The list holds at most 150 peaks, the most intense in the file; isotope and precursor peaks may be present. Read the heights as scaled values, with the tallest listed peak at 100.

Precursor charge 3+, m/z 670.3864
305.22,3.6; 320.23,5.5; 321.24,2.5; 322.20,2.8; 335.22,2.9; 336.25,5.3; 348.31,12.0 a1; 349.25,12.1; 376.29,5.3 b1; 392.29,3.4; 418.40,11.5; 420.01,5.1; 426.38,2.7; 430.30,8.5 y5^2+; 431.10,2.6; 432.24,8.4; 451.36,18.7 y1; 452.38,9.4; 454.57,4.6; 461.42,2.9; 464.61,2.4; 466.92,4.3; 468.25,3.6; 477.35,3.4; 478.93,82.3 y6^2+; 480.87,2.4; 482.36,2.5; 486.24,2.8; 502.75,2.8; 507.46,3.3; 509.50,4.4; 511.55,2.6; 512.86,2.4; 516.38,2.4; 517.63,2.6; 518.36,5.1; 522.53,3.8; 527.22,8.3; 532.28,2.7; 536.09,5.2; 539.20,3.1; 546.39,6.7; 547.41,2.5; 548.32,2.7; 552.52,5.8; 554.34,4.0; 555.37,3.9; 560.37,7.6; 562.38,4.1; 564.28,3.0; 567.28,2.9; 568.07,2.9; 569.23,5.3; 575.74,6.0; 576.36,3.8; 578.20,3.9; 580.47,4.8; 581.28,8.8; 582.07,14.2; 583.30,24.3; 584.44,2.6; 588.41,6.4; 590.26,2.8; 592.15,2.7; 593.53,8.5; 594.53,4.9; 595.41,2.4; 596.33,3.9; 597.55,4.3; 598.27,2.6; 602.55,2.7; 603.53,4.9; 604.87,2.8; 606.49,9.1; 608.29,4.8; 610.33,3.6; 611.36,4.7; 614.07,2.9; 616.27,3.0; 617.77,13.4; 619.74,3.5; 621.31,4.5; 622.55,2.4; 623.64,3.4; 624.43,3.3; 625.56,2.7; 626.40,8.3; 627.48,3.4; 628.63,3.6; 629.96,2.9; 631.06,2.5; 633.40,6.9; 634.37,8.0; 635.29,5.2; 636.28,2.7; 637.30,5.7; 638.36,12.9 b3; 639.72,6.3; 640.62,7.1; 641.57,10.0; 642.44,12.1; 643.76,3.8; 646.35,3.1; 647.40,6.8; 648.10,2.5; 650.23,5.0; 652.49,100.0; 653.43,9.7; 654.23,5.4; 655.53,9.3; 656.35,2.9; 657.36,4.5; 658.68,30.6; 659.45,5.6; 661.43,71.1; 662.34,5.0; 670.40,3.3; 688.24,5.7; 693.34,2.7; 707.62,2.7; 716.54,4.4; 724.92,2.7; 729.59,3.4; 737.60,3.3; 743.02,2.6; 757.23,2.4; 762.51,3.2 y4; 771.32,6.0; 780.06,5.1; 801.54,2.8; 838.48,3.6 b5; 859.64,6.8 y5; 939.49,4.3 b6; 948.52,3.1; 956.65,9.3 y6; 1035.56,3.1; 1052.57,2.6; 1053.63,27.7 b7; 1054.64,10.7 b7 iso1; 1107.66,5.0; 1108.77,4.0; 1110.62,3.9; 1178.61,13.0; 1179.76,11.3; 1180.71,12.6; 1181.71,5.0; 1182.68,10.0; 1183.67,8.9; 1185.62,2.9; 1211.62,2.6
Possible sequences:
- [+304.2071]-AMMLSTNPPPITK[+304.2071] (0.99)
PTMs: a TMTpro tag on the N-terminus and a TMTpro tag on K13
Calculated monoisotopic mass: 2008.1346 Da
Precursor error: +1.4 ppm
Backbone bonds with an ion: 8 of 12
Observed mass: 2008.137 Da
Order taken from the database: L4-S5, P10-T12

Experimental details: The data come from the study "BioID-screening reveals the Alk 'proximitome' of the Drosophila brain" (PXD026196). The sample was taken from Drosophila melanogaster. Experimental condition: material: larval brain; extract: streptavidin pull-down of biotinylated proteins. Proteolysis: trypsin. Tandem mass spectra were obtained on Orbitrap Fusion Lumos by means of CID fragmentation. Fragment m/z values are accurate only to about 0.5.